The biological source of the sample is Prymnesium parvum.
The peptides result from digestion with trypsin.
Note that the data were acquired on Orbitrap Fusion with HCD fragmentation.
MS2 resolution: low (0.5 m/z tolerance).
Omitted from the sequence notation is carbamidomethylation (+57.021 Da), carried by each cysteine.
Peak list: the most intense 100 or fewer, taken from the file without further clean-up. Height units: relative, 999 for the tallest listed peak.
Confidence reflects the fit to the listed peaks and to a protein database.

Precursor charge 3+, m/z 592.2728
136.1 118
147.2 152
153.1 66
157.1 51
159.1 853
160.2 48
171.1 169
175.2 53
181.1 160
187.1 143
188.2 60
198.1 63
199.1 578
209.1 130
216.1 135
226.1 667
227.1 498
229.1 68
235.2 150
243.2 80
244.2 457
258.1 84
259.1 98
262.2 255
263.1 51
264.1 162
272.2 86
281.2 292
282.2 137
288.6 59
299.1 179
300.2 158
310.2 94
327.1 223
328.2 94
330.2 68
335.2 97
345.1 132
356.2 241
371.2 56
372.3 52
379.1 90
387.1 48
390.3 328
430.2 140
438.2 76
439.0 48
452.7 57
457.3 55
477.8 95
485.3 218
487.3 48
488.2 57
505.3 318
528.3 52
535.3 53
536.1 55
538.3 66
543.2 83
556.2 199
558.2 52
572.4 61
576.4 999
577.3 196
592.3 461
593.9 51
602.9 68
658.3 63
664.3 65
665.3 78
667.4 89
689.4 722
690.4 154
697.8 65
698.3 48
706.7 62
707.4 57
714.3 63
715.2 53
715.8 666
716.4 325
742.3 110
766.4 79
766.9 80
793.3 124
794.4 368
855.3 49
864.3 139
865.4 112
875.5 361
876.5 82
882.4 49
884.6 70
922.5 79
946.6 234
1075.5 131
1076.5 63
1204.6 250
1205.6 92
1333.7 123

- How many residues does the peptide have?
  Its length is 15 residues.

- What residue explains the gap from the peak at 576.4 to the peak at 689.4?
  They sit 113.0 apart, and that matches leucine or isoleucine (L/I) (residue mass 113.1).

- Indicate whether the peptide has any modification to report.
  Negative.

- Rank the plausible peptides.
  1. ENTPEEEAWLADKDK | 99%

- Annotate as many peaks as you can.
  147.2 (y1); 159.1 (W immonium); 216.1 (a2); 226.1 (b2-18); 244.2 (b2); 262.2 (y2); 288.6 (y5^2+); 327.1 (b3-18); 345.1 (b3); 390.3 (y3); 438.2 (y7^2+); 477.8 (y12^3+); 487.3 (y4-18); 488.2 (y4-17); 505.3 (y4); 538.3 (y9^2+); 576.4 (y5); 577.3 (y5 13C); 602.9 (y10^2+); 658.3 (y11-18^2+); 667.4 (y11^2+); 689.4 (y6); 690.4 (y6 13C); 715.8 (y12^2+); 766.4 (y13^2+); 875.5 (y7); 876.5 (y7 13C); 882.4 (b8-18); 946.6 (y8); 1075.5 (y9); 1076.5 (y9 13C); 1204.6 (y10); 1205.6 (y10 13C); 1333.7 (y11)

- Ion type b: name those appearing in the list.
  b2 and b3.

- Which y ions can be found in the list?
  y1, y2, y3, y4, y5, y6, y7, y8, y9, y10, y11, y12 and y13.

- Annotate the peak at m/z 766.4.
  The signal at m/z 766.4 corresponds to y13^2+, namely the last 13 residues (TPEEEAWLADKDK), charge 2+.

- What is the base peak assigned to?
  The identity of the m/z 576.4 peak is y5: the last 5 residues (ADKDK), charge 1+.